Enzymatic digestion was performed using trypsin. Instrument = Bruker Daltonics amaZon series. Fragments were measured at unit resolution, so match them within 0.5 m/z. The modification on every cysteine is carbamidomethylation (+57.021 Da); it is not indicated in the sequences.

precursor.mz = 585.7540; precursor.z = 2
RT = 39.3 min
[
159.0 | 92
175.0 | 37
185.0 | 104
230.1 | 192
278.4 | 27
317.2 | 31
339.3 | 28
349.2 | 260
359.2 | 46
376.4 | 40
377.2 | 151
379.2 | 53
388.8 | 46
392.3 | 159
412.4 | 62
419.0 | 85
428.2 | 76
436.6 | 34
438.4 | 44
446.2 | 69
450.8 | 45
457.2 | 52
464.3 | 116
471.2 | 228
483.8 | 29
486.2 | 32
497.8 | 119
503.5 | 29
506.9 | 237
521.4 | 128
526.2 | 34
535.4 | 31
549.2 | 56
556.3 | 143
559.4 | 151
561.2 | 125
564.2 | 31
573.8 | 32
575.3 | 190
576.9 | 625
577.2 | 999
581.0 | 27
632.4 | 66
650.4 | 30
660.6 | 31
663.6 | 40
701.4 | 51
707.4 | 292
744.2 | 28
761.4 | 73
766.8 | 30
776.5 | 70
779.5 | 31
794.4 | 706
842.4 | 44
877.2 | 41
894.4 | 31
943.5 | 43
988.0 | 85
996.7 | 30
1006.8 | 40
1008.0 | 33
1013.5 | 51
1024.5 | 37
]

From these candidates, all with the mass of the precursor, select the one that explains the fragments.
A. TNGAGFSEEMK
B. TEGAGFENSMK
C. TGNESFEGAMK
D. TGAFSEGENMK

Answer: D (TGAFSEGENMK).

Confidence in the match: secure
Fragment matches: [(159.0, "b_2"), (230.1, "b_3"), (278.4, "y_2"), (349.2, "a_4"), (359.2, "b_4-H2O"), (377.2, "b_4"), (392.3, "y_3"), (446.2, "b_5-H2O"), (464.3, "b_5"), (471.2, "y_8(2+)"), (497.8, "y_9-H2O(2+)"), (506.9, "y_9(2+)"), (521.4, "y_4"), (561.2, "y_5-NH3"), (575.3, "b_6-H2O"), (577.2, "prec-H2O(2+)"), (632.4, "b_7-H2O"), (650.4, "b_7"), (707.4, "y_6"), (761.4, "b_8-H2O"), (776.5, "y_7-H2O"), (779.5, "b_8"), (794.4, "y_7"), (1024.5, "b_10")]